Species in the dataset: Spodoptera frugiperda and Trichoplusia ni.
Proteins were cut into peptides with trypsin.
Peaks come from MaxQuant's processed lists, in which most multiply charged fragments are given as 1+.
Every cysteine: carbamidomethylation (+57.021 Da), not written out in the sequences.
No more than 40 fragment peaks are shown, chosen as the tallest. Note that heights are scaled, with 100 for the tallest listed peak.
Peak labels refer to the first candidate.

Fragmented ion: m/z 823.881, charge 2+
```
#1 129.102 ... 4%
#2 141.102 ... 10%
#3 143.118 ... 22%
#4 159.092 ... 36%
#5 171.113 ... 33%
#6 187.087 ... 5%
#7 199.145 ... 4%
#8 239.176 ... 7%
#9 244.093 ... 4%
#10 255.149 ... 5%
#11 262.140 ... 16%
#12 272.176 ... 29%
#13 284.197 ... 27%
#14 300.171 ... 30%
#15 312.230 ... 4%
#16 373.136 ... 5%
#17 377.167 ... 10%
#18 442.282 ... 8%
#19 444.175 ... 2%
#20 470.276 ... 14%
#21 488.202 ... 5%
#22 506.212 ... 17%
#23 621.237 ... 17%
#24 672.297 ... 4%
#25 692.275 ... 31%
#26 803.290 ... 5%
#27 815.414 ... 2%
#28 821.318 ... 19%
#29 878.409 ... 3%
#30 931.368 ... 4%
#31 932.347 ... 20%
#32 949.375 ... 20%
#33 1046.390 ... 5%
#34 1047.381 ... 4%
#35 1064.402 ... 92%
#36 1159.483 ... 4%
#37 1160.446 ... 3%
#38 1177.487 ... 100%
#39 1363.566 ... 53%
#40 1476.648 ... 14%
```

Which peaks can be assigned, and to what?
129.102 y1-H2O+, 143.118 a2+, 159.092 W immonium, 171.113 b2+, 244.093 internal-DQ, 262.140 y2+, 272.176 internal-LW-CO, 284.197 b3+, 300.171 internal-LW, 373.136 internal-DQE, 377.167 y3+, 442.282 a4+, 444.175 internal-DQEA, 470.276 b4+, 488.202 y4-H2O+, 506.212 y4+, 621.237 y5+, 692.275 y6+, 821.318 y7+, 931.368 y8-H2O+, 932.347 y8-NH3+, 949.375 y8+, 1046.390 y9-H2O+, 1047.381 y9-NH3+, 1064.402 y9+, 1159.483 y10-H2O+, 1177.487 y10+, 1363.566 y11+, 1476.648 y12+

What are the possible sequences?
#1 AVLWLDQEADEDDK: 0.99

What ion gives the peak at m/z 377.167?
The peak at m/z 377.167 is the ion y3+, which here means the last 3 residues (DDK), charge 1+.

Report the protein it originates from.
Replication protein A 32 kDa subunit-like (LOC113498958, A0A7E5W334, Trichoplusia ni), residues 93 to 106.

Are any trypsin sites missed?
Zero.